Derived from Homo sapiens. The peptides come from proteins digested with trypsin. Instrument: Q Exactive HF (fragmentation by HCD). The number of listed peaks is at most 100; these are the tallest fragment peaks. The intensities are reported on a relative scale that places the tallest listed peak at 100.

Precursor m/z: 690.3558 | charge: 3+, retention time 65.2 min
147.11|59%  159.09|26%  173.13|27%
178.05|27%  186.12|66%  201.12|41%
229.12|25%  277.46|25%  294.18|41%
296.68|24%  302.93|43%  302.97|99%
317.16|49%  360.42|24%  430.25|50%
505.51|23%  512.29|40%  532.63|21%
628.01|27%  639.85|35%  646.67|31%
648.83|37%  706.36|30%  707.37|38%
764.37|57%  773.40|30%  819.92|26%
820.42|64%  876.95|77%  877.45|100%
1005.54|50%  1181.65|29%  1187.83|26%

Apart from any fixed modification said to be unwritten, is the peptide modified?
None to report.

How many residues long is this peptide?
A total of 17 residues.

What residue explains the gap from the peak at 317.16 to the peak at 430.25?
The separation is 113.09, consistent with leucine or isoleucine (L/I) at residue mass 113.08.

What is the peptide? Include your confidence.
1. MGKIDIDYQKLHDAFFK | 0.99

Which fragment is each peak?
147.11: y1, 294.18: y2, 512.29: y4, 764.37: y6, 877.45: y7, 1005.54: y8, 648.83: y10^2, 706.36: y11^2, 820.42: y13^2, 876.95: y14^2, 646.67: y16^3, 317.16: b3, 430.25: b4, 773.40: b7, 186.12: int. GK, 201.12: int. ID-CO, 229.12: int. ID